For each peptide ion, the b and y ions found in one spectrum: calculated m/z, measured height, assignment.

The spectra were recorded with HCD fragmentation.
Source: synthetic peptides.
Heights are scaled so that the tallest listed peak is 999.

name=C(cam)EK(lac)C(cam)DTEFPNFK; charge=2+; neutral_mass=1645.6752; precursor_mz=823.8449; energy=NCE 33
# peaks
Mz 147.113; RelativeIntensity 176; label y1
Mz 294.181; RelativeIntensity 205; label y2
Mz 391.198; RelativeIntensity 49; label y6++
Mz 408.224; RelativeIntensity 123; label y3
Mz 505.277; RelativeIntensity 999; label y4
Mz 652.345; RelativeIntensity 278; label y5
Mz 882.436; RelativeIntensity 122; label y7
Mz 997.463; RelativeIntensity 225; label y8

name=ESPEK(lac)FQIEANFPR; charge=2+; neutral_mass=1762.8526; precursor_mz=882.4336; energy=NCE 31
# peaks
Mz 175.119; RelativeIntensity 205; label y1
Mz 217.082; RelativeIntensity 55; label b2
Mz 272.172; RelativeIntensity 438; label y2
Mz 419.240; RelativeIntensity 134; label y3
Mz 443.177; RelativeIntensity 81; label b4
Mz 459.714; RelativeIntensity 11; label b7++
Mz 516.256; RelativeIntensity 19; label b8++
Mz 533.283; RelativeIntensity 255; label y4
Mz 561.291; RelativeIntensity 16; label y9++
Mz 604.320; RelativeIntensity 385; label y5
Mz 616.296; RelativeIntensity 8; label b10++
Mz 643.293; RelativeIntensity 95; label b5
Mz 661.349; RelativeIntensity 92; label y10++
Mz 673.317; RelativeIntensity 59; label b11++
Mz 725.870; RelativeIntensity 12; label y11++
Mz 733.363; RelativeIntensity 715; label y6
Mz 774.396; RelativeIntensity 250; label y12++
Mz 790.362; RelativeIntensity 57; label b6
Mz 846.447; RelativeIntensity 499; label y7
Mz 918.420; RelativeIntensity 20; label b7
Mz 974.505; RelativeIntensity 809; label y8
Mz 1031.504; RelativeIntensity 10; label b8
Mz 1121.574; RelativeIntensity 999; label y9
Mz 1160.547; RelativeIntensity 3; label b9
Mz 1231.584; RelativeIntensity 3; label b10
Mz 1321.690; RelativeIntensity 215; label y10
Mz 1345.627; RelativeIntensity 9; label b11
Mz 1450.733; RelativeIntensity 68; label y11
Mz 1547.785; RelativeIntensity 43; label y12
Mz 1634.817; RelativeIntensity 12; label y13

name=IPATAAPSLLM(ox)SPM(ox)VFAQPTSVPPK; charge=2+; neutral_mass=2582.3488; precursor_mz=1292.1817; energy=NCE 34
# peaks
Mz 147.113; RelativeIntensity 131; label y1
Mz 211.144; RelativeIntensity 64; label b2
Mz 244.166; RelativeIntensity 15; label y2
Mz 282.181; RelativeIntensity 999; label b3
Mz 341.218; RelativeIntensity 14; label y3
Mz 383.229; RelativeIntensity 41; label b4
Mz 440.287; RelativeIntensity 36; label y4
Mz 454.266; RelativeIntensity 42; label b5
Mz 527.319; RelativeIntensity 47; label y5
Mz 628.366; RelativeIntensity 50; label y6
Mz 1501.772; RelativeIntensity 24; label y14
Mz 1858.944; RelativeIntensity 54; label b18

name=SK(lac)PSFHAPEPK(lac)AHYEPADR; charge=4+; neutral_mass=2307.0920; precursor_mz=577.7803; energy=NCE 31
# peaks
Mz 175.119; RelativeIntensity 527; label y1
Mz 229.622; RelativeIntensity 21; label y4++
Mz 288.155; RelativeIntensity 645; label b2
Mz 320.151; RelativeIntensity 19; label y8+++
Mz 361.183; RelativeIntensity 59; label y3
Mz 378.687; RelativeIntensity 92; label b6++
Mz 419.207; RelativeIntensity 17; label y10+++
Mz 444.204; RelativeIntensity 187; label y7++
Mz 458.236; RelativeIntensity 350; label y4
Mz 479.723; RelativeIntensity 55; label y8++
Mz 494.572; RelativeIntensity 54; label y12+++
Mz 518.251; RelativeIntensity 38; label y13+++
Mz 563.938; RelativeIntensity 110; label y14+++
Mz 579.781; RelativeIntensity 20; label y9++
Mz 587.278; RelativeIntensity 104; label y5
Mz 612.960; RelativeIntensity 23; label y15+++
Mz 619.309; RelativeIntensity 64; label b5
Mz 628.307; RelativeIntensity 901; label y10++
Mz 674.322; RelativeIntensity 844; label y17+++
Mz 692.828; RelativeIntensity 12; label y11++
Mz 741.355; RelativeIntensity 999; label y12++
Mz 750.342; RelativeIntensity 179; label y6
Mz 756.367; RelativeIntensity 7; label b6
Mz 776.873; RelativeIntensity 362; label y13++
Mz 779.886; RelativeIntensity 11; label b13++
Mz 845.403; RelativeIntensity 137; label y14++
Mz 887.401; RelativeIntensity 164; label y7
Mz 958.438; RelativeIntensity 105; label y8
Mz 974.465; RelativeIntensity 5; label b16++
Mz 1009.984; RelativeIntensity 20; label b17++
Mz 1158.554; RelativeIntensity 14; label y9
Mz 1255.607; RelativeIntensity 182; label y10
Mz 1481.702; RelativeIntensity 39; label y12

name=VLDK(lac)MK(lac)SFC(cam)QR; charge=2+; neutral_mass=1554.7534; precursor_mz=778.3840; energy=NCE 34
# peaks
Mz 175.119; RelativeIntensity 999; label y1
Mz 213.160; RelativeIntensity 731; label b2
Mz 303.178; RelativeIntensity 388; label y2
Mz 328.187; RelativeIntensity 338; label b3
Mz 430.233; RelativeIntensity 362; label b6++
Mz 528.303; RelativeIntensity 359; label b4
Mz 659.343; RelativeIntensity 102; label b5
Mz 897.425; RelativeIntensity 87; label y6

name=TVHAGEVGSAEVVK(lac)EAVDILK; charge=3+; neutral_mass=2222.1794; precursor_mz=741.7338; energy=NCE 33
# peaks
Mz 147.113; RelativeIntensity 237; label y1
Mz 201.123; RelativeIntensity 89; label b2
Mz 260.197; RelativeIntensity 263; label y2
Mz 338.182; RelativeIntensity 141; label b3
Mz 347.680; RelativeIntensity 15; label b7++
Mz 373.281; RelativeIntensity 157; label y3
Mz 376.190; RelativeIntensity 17; label b8++
Mz 409.219; RelativeIntensity 108; label b4
Mz 419.706; RelativeIntensity 41; label b9++
Mz 455.225; RelativeIntensity 60; label b10++
Mz 466.241; RelativeIntensity 58; label b5
Mz 488.308; RelativeIntensity 330; label y4
Mz 494.290; RelativeIntensity 115; label y8++
Mz 519.746; RelativeIntensity 165; label b11++
Mz 543.824; RelativeIntensity 89; label y9++
Mz 569.280; RelativeIntensity 55; label b12++
Mz 587.376; RelativeIntensity 169; label y5
Mz 595.283; RelativeIntensity 209; label b6
Mz 618.815; RelativeIntensity 13; label b13++
Mz 658.413; RelativeIntensity 385; label y6
Mz 694.352; RelativeIntensity 264; label b7
Mz 718.873; RelativeIntensity 15; label b14++
Mz 751.373; RelativeIntensity 144; label b8
Mz 783.394; RelativeIntensity 48; label b15++
Mz 787.456; RelativeIntensity 680; label y7
Mz 838.405; RelativeIntensity 191; label b9
Mz 909.442; RelativeIntensity 255; label b10
Mz 987.572; RelativeIntensity 776; label y8
Mz 1038.485; RelativeIntensity 999; label b11
Mz 1086.641; RelativeIntensity 476; label y9
Mz 1137.553; RelativeIntensity 463; label b12
Mz 1185.709; RelativeIntensity 116; label y10
Mz 1236.622; RelativeIntensity 303; label b13
Mz 1314.751; RelativeIntensity 34; label y11
Mz 1436.738; RelativeIntensity 28; label b14

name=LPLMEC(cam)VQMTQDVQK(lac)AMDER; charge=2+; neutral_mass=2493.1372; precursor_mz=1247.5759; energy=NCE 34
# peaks
Mz 175.119; RelativeIntensity 447; label y1
Mz 211.144; RelativeIntensity 691; label b2
Mz 304.162; RelativeIntensity 999; label y2
Mz 324.228; RelativeIntensity 317; label b3
Mz 419.188; RelativeIntensity 191; label y3
Mz 455.269; RelativeIntensity 177; label b4
Mz 550.229; RelativeIntensity 159; label y4
Mz 584.311; RelativeIntensity 181; label b5
Mz 621.266; RelativeIntensity 256; label y5
Mz 821.382; RelativeIntensity 222; label y6
Mz 949.441; RelativeIntensity 260; label y7
Mz 1048.509; RelativeIntensity 356; label y8
Mz 1163.536; RelativeIntensity 239; label y9
Mz 1291.595; RelativeIntensity 228; label y10
Mz 1392.642; RelativeIntensity 533; label y11
Mz 1523.683; RelativeIntensity 370; label y12
Mz 1651.741; RelativeIntensity 286; label y13
Mz 1750.810; RelativeIntensity 144; label y14

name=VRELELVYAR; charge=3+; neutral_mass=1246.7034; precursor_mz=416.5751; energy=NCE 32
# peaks
Mz 175.119; RelativeIntensity 265; label y1
Mz 193.113; RelativeIntensity 1; label b3++
Mz 205.113; RelativeIntensity 54; label y3++
Mz 246.156; RelativeIntensity 155; label y2
Mz 249.655; RelativeIntensity 3; label b4++
Mz 254.648; RelativeIntensity 45; label y4++
Mz 256.177; RelativeIntensity 21; label b2
Mz 311.190; RelativeIntensity 3; label y5++
Mz 314.177; RelativeIntensity 55; label b5++
Mz 370.719; RelativeIntensity 3; label b6++
Mz 385.219; RelativeIntensity 105; label b3
Mz 409.219; RelativeIntensity 999; label y3
Mz 498.303; RelativeIntensity 135; label b4
Mz 508.288; RelativeIntensity 429; label y4
Mz 621.372; RelativeIntensity 148; label y5
Mz 627.346; RelativeIntensity 696; label b5
Mz 740.430; RelativeIntensity 429; label b6
Mz 750.414; RelativeIntensity 18; label y6
Mz 839.499; RelativeIntensity 34; label b7

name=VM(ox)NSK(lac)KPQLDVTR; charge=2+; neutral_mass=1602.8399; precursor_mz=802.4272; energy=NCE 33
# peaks
Mz 175.119; RelativeIntensity 113; label y1
Mz 247.111; RelativeIntensity 109; label b2
Mz 276.167; RelativeIntensity 38; label y2
Mz 361.154; RelativeIntensity 30; label b3
Mz 375.235; RelativeIntensity 168; label y3
Mz 448.186; RelativeIntensity 42; label b4
Mz 490.262; RelativeIntensity 38; label y4
Mz 603.346; RelativeIntensity 27; label y5
Mz 622.354; RelativeIntensity 27; label y10++
Mz 648.302; RelativeIntensity 26; label b5
Mz 679.375; RelativeIntensity 60; label y11++
Mz 731.405; RelativeIntensity 30; label y6
Mz 752.893; RelativeIntensity 29; label y12++
Mz 828.457; RelativeIntensity 999; label y7
Mz 956.552; RelativeIntensity 195; label y8
Mz 1156.668; RelativeIntensity 93; label y9
Mz 1243.700; RelativeIntensity 86; label y10
Mz 1357.743; RelativeIntensity 122; label y11

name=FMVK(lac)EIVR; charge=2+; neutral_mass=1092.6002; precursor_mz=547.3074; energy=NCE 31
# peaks
Mz 175.119; RelativeIntensity 341; label y1
Mz 274.187; RelativeIntensity 66; label y2
Mz 279.116; RelativeIntensity 370; label b2
Mz 354.175; RelativeIntensity 16; label b5++
Mz 358.719; RelativeIntensity 61; label y5++
Mz 378.185; RelativeIntensity 19; label b3
Mz 387.271; RelativeIntensity 113; label y3
Mz 408.253; RelativeIntensity 155; label y6++
Mz 473.773; RelativeIntensity 62; label y7++
Mz 516.314; RelativeIntensity 365; label y4
Mz 578.301; RelativeIntensity 7; label b4
Mz 707.343; RelativeIntensity 9; label b5
Mz 716.430; RelativeIntensity 622; label y5
Mz 815.499; RelativeIntensity 999; label y6
Mz 919.496; RelativeIntensity 4; label b7
Mz 946.539; RelativeIntensity 172; label y7